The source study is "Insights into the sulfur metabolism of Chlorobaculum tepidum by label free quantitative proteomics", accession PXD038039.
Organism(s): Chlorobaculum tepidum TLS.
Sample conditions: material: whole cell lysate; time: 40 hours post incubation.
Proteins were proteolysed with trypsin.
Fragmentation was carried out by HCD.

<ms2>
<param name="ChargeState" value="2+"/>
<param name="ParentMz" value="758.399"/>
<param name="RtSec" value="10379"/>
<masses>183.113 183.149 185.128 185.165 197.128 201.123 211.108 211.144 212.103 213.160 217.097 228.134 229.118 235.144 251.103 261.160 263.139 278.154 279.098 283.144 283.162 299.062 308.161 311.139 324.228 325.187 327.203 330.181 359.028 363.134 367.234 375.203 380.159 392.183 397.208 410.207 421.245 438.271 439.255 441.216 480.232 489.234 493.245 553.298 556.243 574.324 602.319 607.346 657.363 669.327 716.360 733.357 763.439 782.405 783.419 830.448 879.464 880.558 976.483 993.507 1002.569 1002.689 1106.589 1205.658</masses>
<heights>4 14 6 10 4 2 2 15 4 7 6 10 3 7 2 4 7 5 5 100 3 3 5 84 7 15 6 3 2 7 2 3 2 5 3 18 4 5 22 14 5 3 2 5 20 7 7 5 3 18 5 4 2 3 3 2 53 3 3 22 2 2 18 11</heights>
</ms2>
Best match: FYVLNPIIDYMK
Confidence: very strong
PTMs: none; Formula: C74H110N14O18S; Cleavages seen: 9 of 11; Protein match: Cytochrome bc complex cytochrome b subunit (petB, Q9F721); Organism: Chlorobaculum tepidum; Order taken from the database: F1-Y2, M11-K12
Assignments: [(183.149, "internal PI-CO"), (185.165, "internal VL-CO"), (201.123, "internal ID-CO"), (211.144, "internal PI"), (212.103, "internal NP"), (213.160, "internal VL"), (228.134, "internal LN"), (229.118, "internal ID"), (235.144, "internal YV-CO"), (251.103, "internal DY-CO"), (263.139, "internal YV"), (278.154, "y(2)"), (279.098, "internal DY"), (283.144, "a(2)"), (311.139, "b(2)"), (324.228, "internal PII"), (325.187, "internal LNP"), (327.203, "internal VLN"), (392.183, "internal IDY"), (410.207, "b(3)"), (438.271, "internal LNPI"), (439.255, "internal PIID"), (441.216, "y(3)"), (556.243, "y(4)"), (602.319, "internal PIIDY"), (669.327, "y(5)"), (733.357, "internal PIIDYM"), (782.405, "y(6)"), (830.448, "b(7)-NH3"), (879.464, "y(7)"), (976.483, "y(8)-NH3"), (993.507, "y(8)"), (1106.589, "y(9)"), (1205.658, "y(10)")]